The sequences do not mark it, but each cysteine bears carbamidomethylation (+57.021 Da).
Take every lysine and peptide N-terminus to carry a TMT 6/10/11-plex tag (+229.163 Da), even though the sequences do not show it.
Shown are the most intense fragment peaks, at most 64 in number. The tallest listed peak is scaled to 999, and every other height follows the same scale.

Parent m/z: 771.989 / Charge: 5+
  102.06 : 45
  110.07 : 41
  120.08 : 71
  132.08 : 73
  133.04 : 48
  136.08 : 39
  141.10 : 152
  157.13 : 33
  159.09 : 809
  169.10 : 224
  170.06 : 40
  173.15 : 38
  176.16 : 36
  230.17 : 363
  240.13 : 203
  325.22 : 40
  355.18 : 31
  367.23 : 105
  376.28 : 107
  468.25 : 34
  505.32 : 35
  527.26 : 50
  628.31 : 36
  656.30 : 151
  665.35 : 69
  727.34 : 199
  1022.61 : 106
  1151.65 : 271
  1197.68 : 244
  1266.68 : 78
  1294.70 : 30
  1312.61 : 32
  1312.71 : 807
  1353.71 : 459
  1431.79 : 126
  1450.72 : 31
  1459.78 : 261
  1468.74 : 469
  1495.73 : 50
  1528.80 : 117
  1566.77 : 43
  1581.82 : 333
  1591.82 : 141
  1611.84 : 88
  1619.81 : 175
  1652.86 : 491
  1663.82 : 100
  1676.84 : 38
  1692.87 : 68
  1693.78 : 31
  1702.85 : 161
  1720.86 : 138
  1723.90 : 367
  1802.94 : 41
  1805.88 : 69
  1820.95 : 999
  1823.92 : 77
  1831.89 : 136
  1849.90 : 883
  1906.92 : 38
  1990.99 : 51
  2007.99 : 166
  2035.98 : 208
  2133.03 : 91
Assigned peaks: y1 +K = 376.28, y2 +E = 505.32, y3 +C = 665.35, y4 +K = 1022.61, y5 +E = 1151.65, y6 +D = 1266.68, y7 +S = 1353.71, y8 +D = 1468.74, y9 +L = 1581.82, y10 +A = 1652.86, y11 +A = 1723.90, y12 +P = 1820.95, b1 +H = 367.23, b2 +C = 527.26, b3 +E = 656.30, b4 +A = 727.34, b6 +LK = 1197.68, b7 +D = 1312.71, b8 +F = 1459.78, b9 +C = 1619.81, b10 +T = 1720.86, b11 +E = 1849.90, b12 +W = 2035.98, b13 +P = 2133.03, y8-H2O = 1450.72, y12-H2O = 1802.94, y21-H2O^2+ = 1591.82, b7-H2O = 1294.70, b10-H2O = 1702.85, b11-H2O = 1831.89, a3 = 628.31, a8 = 1431.79, a10 = 1692.87, a12 = 2007.99, internal PA-CO = 141.10, internal PA = 169.10, internal PAA = 240.13, internal WPA = 355.18, internal PAALD = 468.25, E immonium = 102.06, H immonium = 110.07, F immonium = 120.08, C(cam) immonium = 133.04, W immonium = 159.09, tag ion = 230.17
Top hit: HCEALKDFCTEWPAALDSDEKCEK, 99%
Formula: C156[13C]16H267N37[15N]4O52S3 | Calculated monoisotopic mass: 3854.9089 Da | Share of listed intensity explained: 91% | Backbone bonds with an ion: 22 of 23 | Protein match: Small ribosomal subunit protein mS35 (MRPS35, P82673) | Residues: 122-145 | Taxon: Homo sapiens | Neutral mass: 3854.909 Da

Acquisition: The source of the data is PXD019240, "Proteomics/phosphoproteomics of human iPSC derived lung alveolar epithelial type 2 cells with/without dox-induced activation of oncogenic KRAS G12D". The sample originates from Homo sapiens. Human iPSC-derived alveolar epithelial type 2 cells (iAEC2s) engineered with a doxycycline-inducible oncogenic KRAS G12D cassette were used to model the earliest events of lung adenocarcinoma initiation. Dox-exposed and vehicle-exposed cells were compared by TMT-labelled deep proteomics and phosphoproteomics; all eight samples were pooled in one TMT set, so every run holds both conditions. The sample: strain: iPSC line with NKX2-1 GFP and SFTPC tdTomato reporters; material: iPSC-derived alveolar epithelial type 2 cells; genotype: doxycycline-inducible KRAS G12D in AAVS1; extract: whole proteome; tmt mix: doxycycline vs vehicle. The digest was prepared with trypsin. Mass spectrometer: Q Exactive HF-X. Fragment m/z values are singly charged equivalents where a charge could be assigned, and as recorded otherwise.